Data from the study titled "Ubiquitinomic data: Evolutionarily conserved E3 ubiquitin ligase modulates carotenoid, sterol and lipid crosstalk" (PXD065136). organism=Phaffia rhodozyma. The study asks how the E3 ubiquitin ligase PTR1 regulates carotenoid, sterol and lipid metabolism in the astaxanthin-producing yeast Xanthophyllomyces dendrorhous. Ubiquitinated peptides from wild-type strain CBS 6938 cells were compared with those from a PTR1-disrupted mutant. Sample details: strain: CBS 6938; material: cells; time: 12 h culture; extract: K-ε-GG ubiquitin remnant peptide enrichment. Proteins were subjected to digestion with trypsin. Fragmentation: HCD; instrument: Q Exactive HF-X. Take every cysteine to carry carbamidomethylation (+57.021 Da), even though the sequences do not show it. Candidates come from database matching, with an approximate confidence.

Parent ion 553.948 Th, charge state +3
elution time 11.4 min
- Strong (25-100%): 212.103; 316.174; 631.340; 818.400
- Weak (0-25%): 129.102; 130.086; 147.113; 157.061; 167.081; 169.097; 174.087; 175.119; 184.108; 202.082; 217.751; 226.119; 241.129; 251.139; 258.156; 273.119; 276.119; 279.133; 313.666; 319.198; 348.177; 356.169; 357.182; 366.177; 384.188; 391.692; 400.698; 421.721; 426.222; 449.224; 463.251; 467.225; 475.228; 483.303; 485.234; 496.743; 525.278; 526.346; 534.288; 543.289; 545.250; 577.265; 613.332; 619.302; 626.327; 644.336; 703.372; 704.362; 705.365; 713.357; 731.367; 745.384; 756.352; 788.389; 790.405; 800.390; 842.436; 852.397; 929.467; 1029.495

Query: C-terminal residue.
K, lysine.

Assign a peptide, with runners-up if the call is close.
TRPTSTSSPNPAGSATK - very high

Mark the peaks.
{"147.113": "y1+", "319.198": "y3+", "463.251": "y5+", "534.288": "y6+", "631.340": "y7+", "316.174": "y7++", "745.384": "y8+", "842.436": "y9+", "421.721": "y9++", "929.467": "y10+", "258.156": "b2+", "543.289": "b5+", "644.336": "b6+", "731.367": "b7+", "818.400": "b8+", "1029.495": "b10+", "129.102": "y1-H2O+", "130.086": "y1-NH3+", "613.332": "y7-H2O+", "241.129": "b2-NH3+", "525.278": "b5-H2O+", "626.327": "b6-H2O+", "313.666": "b6-H2O++", "713.357": "b7-H2O+", "357.182": "b7-H2O++", "800.390": "b8-H2O+", "400.698": "b8-H2O++", "449.224": "b9-H2O++", "703.372": "a7+", "790.405": "a8+", "169.097": "int PA", "184.108": "int PN-CO", "212.103": "int PN", "226.119": "int PAG", "276.119": "int STS", "384.188": "int PAGSA", "485.234": "int PAGSAT"}

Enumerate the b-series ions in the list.
b2, b5, b6, b7, b8 and b10.

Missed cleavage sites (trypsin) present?
No site was missed.